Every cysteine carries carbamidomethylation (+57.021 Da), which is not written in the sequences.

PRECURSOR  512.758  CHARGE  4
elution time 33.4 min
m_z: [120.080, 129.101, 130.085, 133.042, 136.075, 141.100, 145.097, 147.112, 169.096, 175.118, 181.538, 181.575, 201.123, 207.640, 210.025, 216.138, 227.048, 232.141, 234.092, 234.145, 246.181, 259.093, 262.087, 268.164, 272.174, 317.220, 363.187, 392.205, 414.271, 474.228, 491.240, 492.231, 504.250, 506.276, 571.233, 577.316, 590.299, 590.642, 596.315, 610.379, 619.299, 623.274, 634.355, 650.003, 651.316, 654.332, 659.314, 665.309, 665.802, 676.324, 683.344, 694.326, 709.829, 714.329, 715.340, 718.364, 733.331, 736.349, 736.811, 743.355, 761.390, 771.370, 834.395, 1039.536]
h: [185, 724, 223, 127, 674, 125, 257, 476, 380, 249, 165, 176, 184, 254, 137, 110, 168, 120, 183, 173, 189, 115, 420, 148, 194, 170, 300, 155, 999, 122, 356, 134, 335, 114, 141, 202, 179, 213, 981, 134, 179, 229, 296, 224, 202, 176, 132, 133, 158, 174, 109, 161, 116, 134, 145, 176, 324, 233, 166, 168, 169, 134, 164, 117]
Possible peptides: {"TCPRVEKPTCANGYPAVK": "90%"}
PTMs: only the fixed ones; Chemical formula: C87H142N26O27S2; Calculated monoisotopic mass: 2046.9979 Da; Bonds covered: 8 of 17; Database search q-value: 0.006; Protein match: Mucin-5AC (MUC5AC, P98088); Protein positions: 4887-4904; Taxon: Homo sapiens
Matched peaks: 147.112 = y1, 246.181 = y2, 317.220 = y3, 414.271 = y4, 207.640 = y4 2+, 634.355 = y6, 596.315 = y16 3+, 262.087 = b2, 743.355 = b6, 736.349 = b13 2+, 491.240 = b13 3+, 129.101 = y1-H2O, 130.085 = y1-NH3, 234.092 = a2, 683.344 = parent 3+, 268.164 = int PAV, 133.042 = imm C(cam), 136.075 = imm Y

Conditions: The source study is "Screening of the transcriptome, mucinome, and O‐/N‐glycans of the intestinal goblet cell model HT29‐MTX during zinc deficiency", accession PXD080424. The analysed material came from Homo sapiens. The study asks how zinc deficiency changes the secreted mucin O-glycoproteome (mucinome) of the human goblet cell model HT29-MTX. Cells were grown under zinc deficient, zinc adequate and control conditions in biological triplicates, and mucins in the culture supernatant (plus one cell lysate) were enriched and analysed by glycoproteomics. Digest: trypsin. Measured on Orbitrap Eclipse (HCD).